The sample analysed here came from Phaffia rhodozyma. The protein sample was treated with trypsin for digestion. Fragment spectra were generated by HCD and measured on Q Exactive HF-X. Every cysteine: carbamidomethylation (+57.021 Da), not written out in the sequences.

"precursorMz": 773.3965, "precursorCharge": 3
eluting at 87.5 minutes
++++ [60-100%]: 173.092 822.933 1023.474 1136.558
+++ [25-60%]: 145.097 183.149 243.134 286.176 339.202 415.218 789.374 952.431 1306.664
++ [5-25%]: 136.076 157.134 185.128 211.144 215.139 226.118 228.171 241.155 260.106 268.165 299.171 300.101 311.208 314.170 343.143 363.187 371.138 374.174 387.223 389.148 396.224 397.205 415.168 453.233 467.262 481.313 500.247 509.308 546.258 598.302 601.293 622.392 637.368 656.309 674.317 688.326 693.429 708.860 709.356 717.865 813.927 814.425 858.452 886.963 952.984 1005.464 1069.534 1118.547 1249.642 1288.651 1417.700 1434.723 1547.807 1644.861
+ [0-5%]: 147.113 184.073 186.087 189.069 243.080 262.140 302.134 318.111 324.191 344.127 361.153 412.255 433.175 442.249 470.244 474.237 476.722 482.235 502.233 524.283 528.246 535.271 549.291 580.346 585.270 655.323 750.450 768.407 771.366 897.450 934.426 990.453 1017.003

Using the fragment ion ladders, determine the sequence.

Neutral mass 2317.168 Da (precursor m/z 773.3965, 3+).

y series read C-terminus first; origin at water plus a proton (19.018):
y1 147.113: +128.095 = K
y2 262.140: +115.027 = D
y3 363.187: +101.047 = T
y4 500.247: +137.060 = H
y5 601.293: +101.046 = T
y6 688.326: +87.033 = S
y7 789.374: +101.048 = T
y8 952.431: +163.057 = Y
y9 1023.474: +71.043 = A
y10 1136.558: +113.084 = L/I
y11 1249.642: +113.084 = L/I
y12 1306.664: +57.022 = G
y13 1434.723: +128.059 = Q
y14 1547.807: +113.084 = L/I
y15 1644.861: +97.054 = P
Remainder from the last y ion to MH+: 673.31 = an unresolved gap

Here is the b series, read from the N-terminus and starting from a proton (1.007):
b2 173.092: +172.085 = a gap that may be A + T (this step gives no order)
b3 286.176: +113.084 = L/I
b4 415.218: +129.042 = E
b5 546.258: +131.040 = M
b(n) 674.317: +128.059 = a gap that may be Q, or A + G (this step gives no order)
b(n) 771.366: +97.049 = P
b(n) 1069.534: +298.168 = an unresolved gap

What the steps support is {172.085}LEM{128.059}PLQGLLAYTSTHTDK; they leave the rest open. I and L are not distinguished.

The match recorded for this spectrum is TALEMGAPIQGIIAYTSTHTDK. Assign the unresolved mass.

172.085 Da is TA, whose residues add up to 172.085.
128.059 Da is GA, whose residues add up to 128.059.
The peptide's calculated mass is 2317.162 Da.

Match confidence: confident
Annotated peaks:
136.076 imm. Y
145.097 a2
147.113 y1
157.134 AL-CO internal
173.092 b2
183.149 PI-CO internal
185.128 AL internal
186.087 QG internal
189.069 MG internal
211.144 PI internal
215.139 LE-CO internal
226.118 GAP internal
243.134 LE internal
260.106 MGA internal
262.140 y2
268.165 b3-H2O
286.176 b3
299.171 IQG internal
300.101 EMG-H2O internal
314.170 ALE internal
318.111 EMG internal
339.202 PIQ internal
363.187 y3
374.174 LEM internal
387.223 a4
389.148 EMGA internal
396.224 PIQG internal
397.205 b4-H2O
412.255 IQGI internal
415.218 b4
476.722 y8++
482.235 y4-H2O
500.247 y4
509.308 PIQGI internal
528.246 b5-H2O
546.258 b5
585.270 b6-H2O
601.293 y5
622.392 PIQGII internal
656.309 b7-H2O
674.317 b7
688.326 y6
708.860 y13-H2O++
709.356 y13-NH3++
717.865 y13++
771.366 b8
789.374 y7
813.927 y15-H2O++
814.425 y15-NH3++
822.933 y15++
858.452 y16++
886.963 y17++
934.426 y8-H2O
952.431 y8
1005.464 y9-H2O
1017.003 y19++
1023.474 y9
1069.534 b11
1118.547 y10-H2O
1136.558 y10
1249.642 y11
1288.651 y12-H2O
1306.664 y12
1417.700 y13-NH3
1434.723 y13
1547.807 y14
1644.861 y15